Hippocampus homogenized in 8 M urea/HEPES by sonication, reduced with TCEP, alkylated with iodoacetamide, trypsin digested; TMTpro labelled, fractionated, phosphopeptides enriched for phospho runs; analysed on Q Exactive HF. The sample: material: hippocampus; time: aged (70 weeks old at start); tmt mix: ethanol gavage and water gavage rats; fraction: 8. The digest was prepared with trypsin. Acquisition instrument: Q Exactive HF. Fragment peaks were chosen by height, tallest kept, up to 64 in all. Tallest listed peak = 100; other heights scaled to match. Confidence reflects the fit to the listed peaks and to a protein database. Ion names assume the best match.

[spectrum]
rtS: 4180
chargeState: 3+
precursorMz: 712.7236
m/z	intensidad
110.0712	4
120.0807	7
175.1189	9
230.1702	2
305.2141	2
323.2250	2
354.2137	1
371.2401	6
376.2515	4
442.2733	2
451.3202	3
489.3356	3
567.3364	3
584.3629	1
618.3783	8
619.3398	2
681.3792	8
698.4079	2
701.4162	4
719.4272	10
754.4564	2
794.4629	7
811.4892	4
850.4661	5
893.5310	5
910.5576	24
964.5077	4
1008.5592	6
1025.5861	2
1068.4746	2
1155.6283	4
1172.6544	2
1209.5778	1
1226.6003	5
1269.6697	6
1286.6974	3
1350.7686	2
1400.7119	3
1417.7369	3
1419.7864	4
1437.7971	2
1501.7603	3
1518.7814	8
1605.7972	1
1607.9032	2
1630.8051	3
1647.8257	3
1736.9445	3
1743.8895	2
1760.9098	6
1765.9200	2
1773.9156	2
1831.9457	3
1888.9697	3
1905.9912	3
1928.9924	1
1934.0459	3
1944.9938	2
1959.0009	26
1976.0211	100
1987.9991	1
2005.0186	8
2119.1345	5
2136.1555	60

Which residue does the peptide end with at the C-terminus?
Arginine (R)

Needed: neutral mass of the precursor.
Take the m/z, subtract 1.00728, multiply what remains by 3, and you get 2135.149 Da.

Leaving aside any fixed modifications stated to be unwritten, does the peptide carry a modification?
Yes, record a TMTpro tag on the N-terminus.

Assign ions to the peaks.
175.1189: y1 +R
371.2401: y3 +PV
584.3629: y5 +GR
698.4079: y6 +N
811.4892: y7 +I
910.5576: y8 +V
1025.5861: y9 +D
1172.6544: y10 +F
1286.6974: y11 +N
1417.7369: y12 +M
1518.7814: y13 +T
1647.8257: y14 +E
1760.9098: y15 +L
376.2515: b1 +(tmtpro)-A
489.3356: b2 +L
618.3783: b3 +E
719.4272: b4 +T
850.4661: b5 +M
964.5077: b6 +N
1226.6003: b8 +FD
1765.9200: b13
354.2137: y3-NH3
567.3364: y5-NH3
681.3792: y6-NH3
794.4629: y7-NH3
893.5310: y8-NH3
1008.5592: y9-NH3
1155.6283: y10-NH3
1269.6697: y11-NH3
1400.7119: y12-NH3
1501.7603: y13-NH3
1630.8051: y14-NH3
1743.8895: y15-NH3
701.4162: b4-H2O
1209.5778: b8-NH3
2136.1555: precursor
120.0807: imm. F
305.2141: cleaved tag

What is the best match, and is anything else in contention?
1. (tmtpro)-ALETMNFDVINGRPVR - confident

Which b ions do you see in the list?
b1, b2, b3, b4, b5, b6, b8 and b13.

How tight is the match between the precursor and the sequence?
From the calculated m/z, 712.7233, an error of +0.4 ppm follows.

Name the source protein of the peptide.
Poly(A) binding protein, cytoplasmic 1-like 2A (Pabpc1l2b, A0A8I5ZSJ2), residues 385 to 400.